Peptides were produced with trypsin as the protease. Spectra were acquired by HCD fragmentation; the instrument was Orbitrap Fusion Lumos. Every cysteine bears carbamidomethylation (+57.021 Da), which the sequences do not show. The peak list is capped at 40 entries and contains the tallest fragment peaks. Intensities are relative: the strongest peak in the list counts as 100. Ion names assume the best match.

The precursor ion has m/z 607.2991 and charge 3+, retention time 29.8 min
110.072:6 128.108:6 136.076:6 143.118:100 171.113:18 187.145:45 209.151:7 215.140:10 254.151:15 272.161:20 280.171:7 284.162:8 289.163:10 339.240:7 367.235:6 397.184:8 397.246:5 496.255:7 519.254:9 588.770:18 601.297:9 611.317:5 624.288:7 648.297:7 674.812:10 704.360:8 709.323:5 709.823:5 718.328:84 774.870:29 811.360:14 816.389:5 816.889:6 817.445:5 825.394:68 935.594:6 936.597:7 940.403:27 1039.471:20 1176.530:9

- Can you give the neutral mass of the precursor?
  M = (m/z − 1.00728) × 3 = 1818.875 Da.

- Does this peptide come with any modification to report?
  Negative.

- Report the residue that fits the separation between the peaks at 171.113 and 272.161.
  The peaks are 101.048 apart, matching threonine (T) with residue mass 101.048.

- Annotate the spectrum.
  289.163,y2
519.254,y4
648.297,y5
811.360,y6
940.403,y7
1039.471,y8
1176.530,y9
588.770,y9^2
624.288,y10^2
674.812,y11^2
718.328,y12^2
774.870,y13^2
825.394,y14^2
171.113,b2
272.161,b3
709.323,y12-H2O^2
816.389,y14-H2O^2
254.151,b3-H2O
367.235,b4-H2O
143.118,a2
601.297,p-H2O^3
187.145,int. IT-CO
215.140,int. IT
397.184,int. STAH
110.072,imm(H)
136.076,imm(Y)
709.823,y12-H2O^2 13C
816.889,y14-H2O^2 13C

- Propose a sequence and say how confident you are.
  GITISTAHVEYETENR (prob. 0.99)
Another precursor seems to contribute: SPVILGVSEGAGK (2+, m/z 607.34): b3 284.162, b4 397.246, y8 704.360, y9 817.445